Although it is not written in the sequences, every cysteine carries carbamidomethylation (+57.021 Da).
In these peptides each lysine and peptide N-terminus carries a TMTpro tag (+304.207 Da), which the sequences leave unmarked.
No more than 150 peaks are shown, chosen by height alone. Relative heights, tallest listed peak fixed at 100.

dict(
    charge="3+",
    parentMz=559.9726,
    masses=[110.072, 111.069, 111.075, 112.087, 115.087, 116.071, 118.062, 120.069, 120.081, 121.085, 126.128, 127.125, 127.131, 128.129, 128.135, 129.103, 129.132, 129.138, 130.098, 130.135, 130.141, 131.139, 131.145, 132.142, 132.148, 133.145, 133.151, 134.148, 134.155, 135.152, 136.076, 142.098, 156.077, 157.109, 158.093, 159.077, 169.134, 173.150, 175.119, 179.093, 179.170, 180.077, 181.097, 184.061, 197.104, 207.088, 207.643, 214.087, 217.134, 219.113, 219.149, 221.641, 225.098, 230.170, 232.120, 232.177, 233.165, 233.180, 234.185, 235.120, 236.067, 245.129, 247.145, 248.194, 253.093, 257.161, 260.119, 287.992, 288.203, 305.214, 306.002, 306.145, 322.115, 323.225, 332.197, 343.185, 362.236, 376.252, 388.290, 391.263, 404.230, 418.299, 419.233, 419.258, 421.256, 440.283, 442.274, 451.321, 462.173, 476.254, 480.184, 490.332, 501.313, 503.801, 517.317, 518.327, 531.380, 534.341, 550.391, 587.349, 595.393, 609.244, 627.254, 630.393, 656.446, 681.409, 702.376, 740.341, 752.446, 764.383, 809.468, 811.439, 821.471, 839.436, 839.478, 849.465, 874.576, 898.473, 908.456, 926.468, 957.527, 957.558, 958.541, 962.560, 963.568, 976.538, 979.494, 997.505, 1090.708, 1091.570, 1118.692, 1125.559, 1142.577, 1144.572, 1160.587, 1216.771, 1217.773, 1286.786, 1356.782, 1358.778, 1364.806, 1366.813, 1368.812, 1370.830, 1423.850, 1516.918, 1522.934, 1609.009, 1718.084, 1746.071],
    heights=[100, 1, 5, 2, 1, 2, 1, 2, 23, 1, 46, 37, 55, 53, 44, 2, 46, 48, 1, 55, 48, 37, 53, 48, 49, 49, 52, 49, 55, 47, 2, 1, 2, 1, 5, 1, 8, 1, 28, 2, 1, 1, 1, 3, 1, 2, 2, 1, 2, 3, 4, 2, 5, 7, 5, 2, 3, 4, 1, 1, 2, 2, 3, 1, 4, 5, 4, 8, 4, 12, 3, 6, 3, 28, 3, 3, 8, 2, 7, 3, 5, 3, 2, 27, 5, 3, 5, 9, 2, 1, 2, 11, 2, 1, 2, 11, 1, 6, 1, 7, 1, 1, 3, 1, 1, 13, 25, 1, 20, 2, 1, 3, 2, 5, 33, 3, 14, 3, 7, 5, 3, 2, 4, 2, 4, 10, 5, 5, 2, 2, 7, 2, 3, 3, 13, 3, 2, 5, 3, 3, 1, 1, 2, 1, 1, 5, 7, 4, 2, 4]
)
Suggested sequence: GGVS(-18.01)DHSAFLFVR, 75%; else GGVSD(-18.01)HSAFLFVR, 15%
Localization is not certain.
From protein: Myomesin-2 (MYOM2, P54296) | Protein positions: 361-373
Assigned peaks (top candidate): 175.12 y1, 421.26 y3, 534.34 y4, 681.41 y5, 752.45 y6, 839.48 y7, 976.54 y8, 1091.57 y9, 1160.59 y10, 362.24 b1, 419.26 b2, 518.33 b3, 587.35 b4, 702.38 b5, 839.44 b6, 926.47 b7, 997.51 b8, 1144.57 b9, 157.11 y1-H2O, 158.09 y1-NH3, 257.16 y2-NH3, 404.23 y3-NH3, 517.32 y4-NH3, 821.47 y7-H2O, 1142.58 y10-H2O, 908.46 b7-H2O, 979.49 b8-H2O, 391.26 a2, 490.33 a3, 811.44 a6, 898.47 a7, 159.08 int. SA, 197.10 int. HS-CO, 207.09 int. HS-H2O, 219.11 int. AF, 219.15 int. FV-CO, 225.10 int. HS, 247.15 int. FV, 253.09 int. DH, 306.15 int. SAF, 322.12 int. S(-18.01)DH, 332.20 int. AFL, 110.07 Imm-H, 112.09 Imm-R-NH3, 120.08 Imm-F, 305.21 tag ion, 126.13 tag reporter, 127.13 tag reporter, 127.13 tag reporter, 128.13 tag reporter, 128.14 tag reporter, 129.13 tag reporter, 129.14 tag reporter, 130.14 tag reporter, 130.14 tag reporter, 131.14 tag reporter, 131.15 tag reporter, 132.14 tag reporter, 132.15 tag reporter, 133.15 tag reporter, 133.15 tag reporter, 134.15 tag reporter, 134.16 tag reporter, 135.15 tag reporter, 111.08 Imm-H M+1, 121.09 Imm-F M+1

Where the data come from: The origin of the sample is Homo sapiens. For digestion, trypsin was used. Measurements were performed with Q Exactive HF-X as the instrument. Processing: isotope clusters collapsed and converted to charge 1; other peaks left as measured.